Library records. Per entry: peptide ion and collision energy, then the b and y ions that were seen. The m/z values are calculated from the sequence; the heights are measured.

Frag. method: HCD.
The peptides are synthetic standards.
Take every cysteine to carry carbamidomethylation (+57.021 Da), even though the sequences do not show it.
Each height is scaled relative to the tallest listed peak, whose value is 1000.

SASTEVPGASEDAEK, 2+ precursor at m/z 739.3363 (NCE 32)
147.113:20 = y1;
159.076:80 = b2;
246.108:20 = b3;
347.156:10 = b4;
347.193:10 = y3;
452.206:60 = y9 2+;
462.219:50 = y4;
476.199:50 = b5;
575.267:30 = b6;
591.262:20 = y5;
678.294:40 = y6;
749.331:30 = y7;
806.353:60 = y8;
903.405:1000 = y9;
1002.474:120 = y10;
1131.516:60 = y11;
1232.564:20 = y12;
1319.596:10 = y13

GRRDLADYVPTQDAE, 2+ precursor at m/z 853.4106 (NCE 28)
148.060:10 = y1;
214.130:10 = b2;
370.231:20 = b3;
392.707:50 = b7 2+;
462.183:30 = y4;
474.238:10 = b8 2+;
485.258:60 = b4;
523.773:40 = b9 2+;
563.231:10 = y5;
572.299:20 = b10 2+;
598.342:10 = b5;
622.823:30 = b11 2+;
660.284:520 = y6;
669.379:20 = b6;
686.852:60 = b12 2+;
744.365:1000 = b13 2+;
759.352:40 = y7;
779.884:100 = b14 2+;
784.406:340 = b7;
922.415:90 = y8;
947.469:20 = b8;
1046.538:100 = b9

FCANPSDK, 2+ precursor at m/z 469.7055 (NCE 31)
147.113:80 = y1;
262.140:140 = y2;
308.106:300 = b2;
349.172:90 = y3;
379.143:60 = b3;
396.171:130 = y7 2+;
446.225:1000 = y4;
493.186:30 = b4;
560.267:230 = y5;
631.305:980 = y6;
791.335:630 = y7

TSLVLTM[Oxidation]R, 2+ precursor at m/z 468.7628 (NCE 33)
175.119:230 = y1;
189.087:390 = b2;
268.647:20 = y4 2+;
302.171:210 = b3;
318.181:20 = y5 2+;
322.154:30 = y2;
401.239:50 = b4;
423.202:340 = y3;
536.286:1000 = y4;
635.354:700 = y5;
748.439:270 = y6;
835.471:80 = y7

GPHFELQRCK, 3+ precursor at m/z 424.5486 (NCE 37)
147.113:378 = y1;
155.081:422 = b2;
292.140:444 = b3;
296.155:56 = y4 2+;
307.143:311 = y2;
352.697:344 = y5 2+;
417.219:222 = y6 2+;
439.209:133 = b4;
490.753:522 = y7 2+;
559.282:389 = y8 2+;
568.251:222 = b5;
591.303:889 = y4;
704.387:1000 = y5;
833.430:956 = y6;
980.498:978 = y7

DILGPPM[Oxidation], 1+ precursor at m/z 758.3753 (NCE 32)
166.053:40 = y1;
229.118:50 = b2;
263.106:370 = y2;
342.202:20 = b3;
360.159:1000 = y3;
399.224:20 = b4;
417.180:400 = y4;
496.277:10 = b5;
530.264:40 = y5

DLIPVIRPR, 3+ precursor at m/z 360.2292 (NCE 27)
229.118:80 = b2;
272.172:10 = y2;
320.716:10 = y5 2+;
369.243:1000 = y6 2+;
425.785:450 = y7 2+;
541.357:20 = y4;
640.425:20 = y5;
737.478:10 = y6

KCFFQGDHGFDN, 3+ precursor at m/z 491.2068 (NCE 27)
133.061:430 = y1;
248.088:60 = y2;
289.133:60 = b2;
356.168:30 = b5 2+;
436.201:290 = b3;
510.721:70 = b8 2+;
539.232:160 = b9 2+;
583.270:250 = b4;
612.766:130 = b10 2+;
670.280:1000 = b11 2+;
711.328:20 = b5;
761.285:100 = y7;
883.377:30 = b7